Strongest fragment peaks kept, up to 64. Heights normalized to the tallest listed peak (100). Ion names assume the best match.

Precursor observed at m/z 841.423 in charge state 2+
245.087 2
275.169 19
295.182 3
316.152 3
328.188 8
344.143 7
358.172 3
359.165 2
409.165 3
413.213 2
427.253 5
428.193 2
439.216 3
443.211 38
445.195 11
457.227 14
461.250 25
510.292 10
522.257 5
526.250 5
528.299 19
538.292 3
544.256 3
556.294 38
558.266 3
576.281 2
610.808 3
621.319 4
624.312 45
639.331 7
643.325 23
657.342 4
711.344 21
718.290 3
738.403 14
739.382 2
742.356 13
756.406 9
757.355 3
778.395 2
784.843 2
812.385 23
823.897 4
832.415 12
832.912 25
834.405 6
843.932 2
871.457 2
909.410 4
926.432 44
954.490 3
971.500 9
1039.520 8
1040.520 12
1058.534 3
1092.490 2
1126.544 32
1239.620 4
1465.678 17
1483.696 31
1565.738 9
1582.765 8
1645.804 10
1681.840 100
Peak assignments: p 1681.84, y(4) 624.31, y(7) 926.43, b(5) 556.29, b(4) 443.21, y(9) 1126.54, y(12) 1483.70, y(3) 461.25, p-NH3++ 832.91, y(6) 812.39, b(6) 643.33, y(5) 711.34, a(5) 528.30, y(2) 275.17, y(12)-H2O 1465.68, b(7)-H2O 738.40, internal VEDL 457.23, y(12)++ 742.36, b(10)-H2O 1040.52, p-H2O++ 832.42, y(13)-NH3 1565.74, b(7) 756.41, b(9) 971.50, y(8) 1039.52, b(3) 328.19, y(13) 1582.77, internal VED 344.14, y(7)-NH3 909.41, y(10) 1239.62, b(5)-H2O 538.29, b(10) 1058.53
Call: VVEDLSLNTSYWQK
How sure: very strong, 99%
Matched intensity: 83%
Bonds covered: 12 of 13
Taxon: Akkermansia muciniphila

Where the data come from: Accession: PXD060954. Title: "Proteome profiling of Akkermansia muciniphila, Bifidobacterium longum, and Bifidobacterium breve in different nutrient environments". Sample origin: Akkermansia muciniphila ATCC BAA-835. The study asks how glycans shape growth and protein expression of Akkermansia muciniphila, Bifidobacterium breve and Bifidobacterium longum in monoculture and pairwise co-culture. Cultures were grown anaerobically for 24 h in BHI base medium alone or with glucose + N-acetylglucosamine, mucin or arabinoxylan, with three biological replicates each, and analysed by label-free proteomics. Conditions of this sample: strain: ATCC BAA-835; treatment: monoculture; medium: BHI base medium; material: cell pellet; time: 24 h. The digest was prepared with trypsin. Analysis was carried out on timsTOF Pro.